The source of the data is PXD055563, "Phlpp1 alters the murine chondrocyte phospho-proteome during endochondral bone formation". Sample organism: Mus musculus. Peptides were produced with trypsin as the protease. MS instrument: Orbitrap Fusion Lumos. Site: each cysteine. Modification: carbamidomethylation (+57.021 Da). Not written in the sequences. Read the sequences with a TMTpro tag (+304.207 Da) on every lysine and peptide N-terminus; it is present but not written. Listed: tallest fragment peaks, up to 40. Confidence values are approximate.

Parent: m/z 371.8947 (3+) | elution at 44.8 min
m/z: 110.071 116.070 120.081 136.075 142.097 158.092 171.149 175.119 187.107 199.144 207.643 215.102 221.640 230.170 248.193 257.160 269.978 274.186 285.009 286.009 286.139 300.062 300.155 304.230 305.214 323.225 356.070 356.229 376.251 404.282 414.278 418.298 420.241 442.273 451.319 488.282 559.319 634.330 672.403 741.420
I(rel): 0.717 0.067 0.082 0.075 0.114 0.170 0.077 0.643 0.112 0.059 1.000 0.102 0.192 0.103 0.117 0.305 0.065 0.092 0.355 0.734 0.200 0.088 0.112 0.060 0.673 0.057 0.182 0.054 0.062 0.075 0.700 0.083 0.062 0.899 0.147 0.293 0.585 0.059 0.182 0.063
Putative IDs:
1. HIADVVR (near certain)
Modifications: only the fixed ones
Precursor mass error: -0.4 ppm
Bonds covered: 6 of 6
Peak labels:
  442.27 b1
  110.07 Imm-H
  414.28 a1
  305.21 cleaved tag
  175.12 y1
  559.32 y5
  257.16 y2-NH3
  488.28 y4
  286.14 internal-ADV
  221.64 b1++
  672.40 y6
  158.09 y1-NH3
  187.11 internal-DV-CO
  300.16 internal-IAD
  215.10 internal-DV
  274.19 y2
  171.15 internal-VV-CO
  741.42 b4
  199.14 internal-VV
  356.23 y3-NH3